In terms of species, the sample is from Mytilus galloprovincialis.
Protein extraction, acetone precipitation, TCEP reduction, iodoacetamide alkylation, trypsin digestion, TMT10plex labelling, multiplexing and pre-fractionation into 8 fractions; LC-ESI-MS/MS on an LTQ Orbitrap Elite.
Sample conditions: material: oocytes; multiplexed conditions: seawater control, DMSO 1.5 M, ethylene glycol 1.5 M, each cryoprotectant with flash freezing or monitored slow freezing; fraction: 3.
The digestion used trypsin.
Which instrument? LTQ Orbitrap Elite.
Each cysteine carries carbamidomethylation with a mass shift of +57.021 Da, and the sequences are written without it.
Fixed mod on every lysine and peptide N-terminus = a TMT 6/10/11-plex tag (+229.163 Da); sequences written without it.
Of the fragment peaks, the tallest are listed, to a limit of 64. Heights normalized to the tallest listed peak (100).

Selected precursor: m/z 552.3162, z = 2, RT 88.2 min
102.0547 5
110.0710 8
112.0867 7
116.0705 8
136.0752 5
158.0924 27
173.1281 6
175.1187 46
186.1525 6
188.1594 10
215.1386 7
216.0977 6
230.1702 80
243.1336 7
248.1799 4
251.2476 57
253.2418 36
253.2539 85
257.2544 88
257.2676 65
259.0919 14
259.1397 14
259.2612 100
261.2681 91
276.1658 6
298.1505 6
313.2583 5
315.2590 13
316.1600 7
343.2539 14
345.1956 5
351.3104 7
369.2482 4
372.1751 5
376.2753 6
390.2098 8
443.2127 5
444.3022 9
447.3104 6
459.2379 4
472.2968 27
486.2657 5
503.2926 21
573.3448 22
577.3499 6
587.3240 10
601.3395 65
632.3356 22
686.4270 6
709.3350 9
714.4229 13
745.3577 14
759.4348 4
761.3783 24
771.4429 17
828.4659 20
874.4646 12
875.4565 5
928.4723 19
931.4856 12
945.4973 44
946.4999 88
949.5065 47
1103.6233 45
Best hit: LEELGGTR
Match confidence: high, 99%
Formula: C44[13C]4H83N12[15N]O16
Calculated mass: 1102.6185 Da
Precursor mass error: -0.6 ppm
Explained intensity: 37%
Bond coverage: 7 of 7
Organism: Mytilus galloprovincialis
Ion assignments:
102.0547 5 imm(E)
110.0710 8 unknown
112.0867 7 imm(R-NH3)
116.0705 8 unknown
136.0752 5 unknown
158.0924 27 y1-NH3
173.1281 6 unknown
175.1187 46 y1
186.1525 6 unknown
188.1594 10 unknown
215.1386 7 unknown
216.0977 6 int GGT
230.1702 80 cleaved tag
243.1336 7 unknown
248.1799 4 unknown
251.2476 57 unknown
253.2418 36 unknown
253.2539 85 unknown
257.2544 88 unknown
257.2676 65 unknown
259.0919 14 unknown
259.1397 14 y2-NH3
259.2612 100 unknown
261.2681 91 unknown
276.1658 6 y2
298.1505 6 unknown
313.2583 5 unknown
315.2590 13 a1
316.1600 7 y3-NH3
343.2539 14 b1
345.1956 5 unknown
351.3104 7 unknown
369.2482 4 unknown
372.1751 5 int EEL
376.2753 6 unknown
390.2098 8 y4
443.2127 5 unknown
444.3022 9 a2
447.3104 6 unknown
459.2379 4 unknown
472.2968 27 b2
486.2657 5 y5-NH3
503.2926 21 y5
573.3448 22 a3
577.3499 6 unknown
587.3240 10 unknown
601.3395 65 b3
632.3356 22 y6
686.4270 6 a4
709.3350 9 unknown
714.4229 13 b4
745.3577 14 unknown
759.4348 4 unknown
761.3783 24 y7
771.4429 17 b5
828.4659 20 b6
874.4646 12 unknown
875.4565 5 unknown
928.4723 19 unknown
931.4856 12 unknown
945.4973 44 unknown
946.4999 88 unknown
949.5065 47 unknown
1103.6233 45 precursor